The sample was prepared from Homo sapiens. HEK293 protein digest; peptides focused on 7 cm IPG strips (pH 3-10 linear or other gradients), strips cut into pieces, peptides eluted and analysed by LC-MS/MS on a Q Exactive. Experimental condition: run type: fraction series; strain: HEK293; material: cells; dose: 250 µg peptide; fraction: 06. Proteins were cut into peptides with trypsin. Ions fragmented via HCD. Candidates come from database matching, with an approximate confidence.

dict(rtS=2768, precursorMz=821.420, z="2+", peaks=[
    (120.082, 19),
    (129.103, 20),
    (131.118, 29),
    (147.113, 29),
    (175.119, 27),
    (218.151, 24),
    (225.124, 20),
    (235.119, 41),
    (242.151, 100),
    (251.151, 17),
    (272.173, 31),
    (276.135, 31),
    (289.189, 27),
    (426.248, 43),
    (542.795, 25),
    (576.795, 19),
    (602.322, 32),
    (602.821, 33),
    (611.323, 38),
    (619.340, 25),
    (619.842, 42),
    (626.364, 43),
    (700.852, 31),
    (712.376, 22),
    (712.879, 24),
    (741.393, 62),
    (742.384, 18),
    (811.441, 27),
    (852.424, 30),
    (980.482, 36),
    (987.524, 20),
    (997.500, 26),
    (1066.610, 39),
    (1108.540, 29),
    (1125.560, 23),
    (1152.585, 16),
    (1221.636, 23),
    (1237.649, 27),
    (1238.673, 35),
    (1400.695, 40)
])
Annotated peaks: y_1 at 147.113; y_2 at 218.151; y_3 at 289.189; y_4 at 426.248; y_6 at 626.364; y_7 at 741.393; y_9 at 997.500; y_10 at 1125.560; y_12 at 1400.695; y_12++ at 700.852; b_2 at 242.151; y_1-H2O at 129.103; y_8-NH3 at 852.424; y_9-NH3 at 980.482; y_10-NH3 at 1108.540; b_2-NH3 at 225.124; internal IH at 251.151; internal QF at 276.135; Imm-F at 120.082
Interpretation: LQFQQQQN(deam)SIHAAK (secure, 99%)
Mods: deamidation on N8
Calculated monoisotopic mass: 1640.8271 Da
Share of listed intensity explained: 52%
From protein: Zinc finger CCCH domain-containing protein 14 (ZC3H14, Q6PJT7)
Taxon: Homo sapiens
Residues the ladder does not order: L1-Q2, F3-Q4, S9-I10